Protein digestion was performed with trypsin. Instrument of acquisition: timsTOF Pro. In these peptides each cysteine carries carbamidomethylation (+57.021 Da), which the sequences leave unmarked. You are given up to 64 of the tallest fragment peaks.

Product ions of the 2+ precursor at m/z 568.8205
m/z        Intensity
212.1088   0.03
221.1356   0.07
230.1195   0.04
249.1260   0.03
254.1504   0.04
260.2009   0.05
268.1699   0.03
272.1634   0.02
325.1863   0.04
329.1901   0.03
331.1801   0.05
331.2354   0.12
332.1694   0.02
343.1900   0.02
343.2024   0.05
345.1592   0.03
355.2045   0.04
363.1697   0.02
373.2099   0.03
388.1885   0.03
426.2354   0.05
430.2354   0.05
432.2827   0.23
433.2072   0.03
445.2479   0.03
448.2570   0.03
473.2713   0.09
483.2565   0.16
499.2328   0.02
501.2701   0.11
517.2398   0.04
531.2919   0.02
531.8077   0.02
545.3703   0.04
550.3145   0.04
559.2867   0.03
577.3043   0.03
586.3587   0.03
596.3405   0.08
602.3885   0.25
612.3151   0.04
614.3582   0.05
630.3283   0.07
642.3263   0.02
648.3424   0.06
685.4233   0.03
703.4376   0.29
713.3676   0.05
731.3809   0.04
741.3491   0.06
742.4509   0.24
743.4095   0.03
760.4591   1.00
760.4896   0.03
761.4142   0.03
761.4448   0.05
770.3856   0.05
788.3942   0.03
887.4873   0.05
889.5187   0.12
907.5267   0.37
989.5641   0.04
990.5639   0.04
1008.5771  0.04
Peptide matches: {"GATFGTGITAIK": 0.99}
Modifications: none
Formula: C51H85N13O16
Intensity explained: 61%
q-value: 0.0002
Measured neutral mass: 1135.626 Da
Stretches of unproven order: G1-A2, I11-K12
Ions assigned: 260.2009 -> y2; 331.2354 -> y3; 432.2827 -> y4; 545.3703 -> y5; 602.3885 -> y6; 703.4376 -> y7; 760.4591 -> y8; 907.5267 -> y9; 1008.5771 -> y10; 685.4233 -> y7-H2O; 742.4509 -> y8-H2O; 889.5187 -> y9-H2O; 990.5639 -> y10-H2O; 517.2398 -> b6-H2O; 788.3942 -> b9-H2O; 249.1260 -> int TF; 254.1504 -> int TGI-H2O; 272.1634 -> int TGI; 363.1697 -> int FGTG; 373.2099 -> int TGIT